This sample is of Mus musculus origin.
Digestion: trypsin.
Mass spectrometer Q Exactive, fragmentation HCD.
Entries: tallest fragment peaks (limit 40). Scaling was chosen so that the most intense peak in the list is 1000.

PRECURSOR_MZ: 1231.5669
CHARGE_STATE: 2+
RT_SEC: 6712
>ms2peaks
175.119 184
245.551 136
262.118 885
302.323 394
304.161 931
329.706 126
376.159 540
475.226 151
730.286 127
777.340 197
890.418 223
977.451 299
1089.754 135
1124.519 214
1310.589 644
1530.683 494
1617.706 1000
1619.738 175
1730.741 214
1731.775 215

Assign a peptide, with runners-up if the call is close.
NFNVEQISGYWFSIAEASDER
How sure: secure, 99%

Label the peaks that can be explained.
1617.706 = y14, 304.161 = y2, 262.118 = b2, 1310.589 = y11, 376.159 = b3, 1530.683 = y13, 977.451 = y9, 890.418 = y8, 1124.519 = y10, 777.340 = y7, 175.119 = y1, 475.226 = b4